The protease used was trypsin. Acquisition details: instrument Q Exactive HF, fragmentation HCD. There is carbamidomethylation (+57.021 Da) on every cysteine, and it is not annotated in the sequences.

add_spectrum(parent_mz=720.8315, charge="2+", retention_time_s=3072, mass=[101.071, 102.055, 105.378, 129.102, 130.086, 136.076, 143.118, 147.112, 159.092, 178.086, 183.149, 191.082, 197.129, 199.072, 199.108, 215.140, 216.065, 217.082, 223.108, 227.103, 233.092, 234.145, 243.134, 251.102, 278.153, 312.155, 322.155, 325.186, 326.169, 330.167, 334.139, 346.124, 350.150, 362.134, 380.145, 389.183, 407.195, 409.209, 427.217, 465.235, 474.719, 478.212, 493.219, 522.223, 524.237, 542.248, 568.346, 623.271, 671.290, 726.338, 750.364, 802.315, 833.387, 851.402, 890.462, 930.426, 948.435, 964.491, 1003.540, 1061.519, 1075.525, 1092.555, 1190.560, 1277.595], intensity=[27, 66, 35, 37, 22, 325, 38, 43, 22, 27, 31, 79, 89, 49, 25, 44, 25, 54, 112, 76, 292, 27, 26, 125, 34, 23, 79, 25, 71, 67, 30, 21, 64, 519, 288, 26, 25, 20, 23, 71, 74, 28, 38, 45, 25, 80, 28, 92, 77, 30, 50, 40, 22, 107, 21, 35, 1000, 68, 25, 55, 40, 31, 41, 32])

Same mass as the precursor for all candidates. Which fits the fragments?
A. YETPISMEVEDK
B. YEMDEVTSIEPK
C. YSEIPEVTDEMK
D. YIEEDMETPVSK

Option C, YSEIPEVTDEMK. The b and y ion matches total 2 for A, 2 for B, 12 for C and 3 for D.

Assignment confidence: 99%
Fragment ions: y(1) (147.112), y(2) (278.153), y(3) (407.195), y(4) (522.223), y(5) (623.271), y(8) (948.435), y(8)^2+ (474.719), y(9) (1061.519), y(10) (1190.560), y(11) (1277.595), b(2) (251.102), b(3) (380.145), y(1)-H2O (129.102), y(1)-NH3 (130.086), y(3)-H2O (389.183), y(8)-H2O (930.426), b(2)-H2O (233.092), b(3)-H2O (362.134), a(2) (223.108), internal SE-H2O (199.072), internal PE-CO (199.108), internal EI-CO (215.140), internal SE (217.082), internal PE (227.103), internal EI (243.134), internal SEI-H2O (312.155), internal PEV (326.169), internal SEI (330.167), internal TDE (346.124), internal SEIP (427.217), internal PEVTD (542.248), internal PEVTDE (671.290), Imm-E (102.055), Imm-Y (136.076)
Likely co-fragmented peptide: YWQLTSSNLDSK (2+), giving y(2) (234.145), b(2) (350.150), b(3) (478.212), y(7) (750.364), y(9) (964.491), y(10) (1092.555)